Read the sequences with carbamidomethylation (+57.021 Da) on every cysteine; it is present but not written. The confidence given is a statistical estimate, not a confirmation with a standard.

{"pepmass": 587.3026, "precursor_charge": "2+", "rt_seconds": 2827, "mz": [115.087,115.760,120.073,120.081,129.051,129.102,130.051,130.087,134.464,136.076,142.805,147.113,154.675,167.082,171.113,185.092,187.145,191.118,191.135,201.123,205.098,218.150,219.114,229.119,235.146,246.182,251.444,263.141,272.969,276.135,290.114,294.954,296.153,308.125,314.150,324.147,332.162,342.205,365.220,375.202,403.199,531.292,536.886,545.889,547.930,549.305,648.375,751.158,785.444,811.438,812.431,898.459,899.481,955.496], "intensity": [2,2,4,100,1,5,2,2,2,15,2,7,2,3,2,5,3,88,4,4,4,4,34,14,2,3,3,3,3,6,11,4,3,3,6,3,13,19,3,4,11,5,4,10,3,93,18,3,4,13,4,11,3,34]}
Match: AFGSYVPSFAK (firm)
Calculated mass: 1172.5866 Da; Precursor mass error: +3.4 ppm; Matched intensity: 80%; Cleavages seen: 8 of 10; Protein: Lebercilin (LCA5, Q86VQ0); Observed mass: 1172.591 Da; Order not shown by the fragments: A1-F2, P7-S8
Interpreted peaks: 120.081 = immonium F, 549.305 = y5, 191.118 = a2, 955.496 = y9, 219.114 = b2, 648.375 = y6, 136.076 = immonium Y, 332.162 = internal PSF, 811.438 = y7, 290.114 = internal GSY-H2O, 403.199 = internal PSFA, 147.113 = y1, 276.135 = b3, 314.150 = internal PSF-H2O, 185.092 = internal PS, 531.292 = y5-H2O, 129.102 = y1-H2O, 218.150 = y2, 205.098 = internal FG, 201.123 = y2-NH3, 263.141 = internal YV, 365.220 = y3, 308.125 = internal GSY, 167.082 = internal PS-H2O, 235.146 = internal YV-CO, 130.087 = y1-NH3

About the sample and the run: Biological source: Homo sapiens. The method of fragmentation was HCD.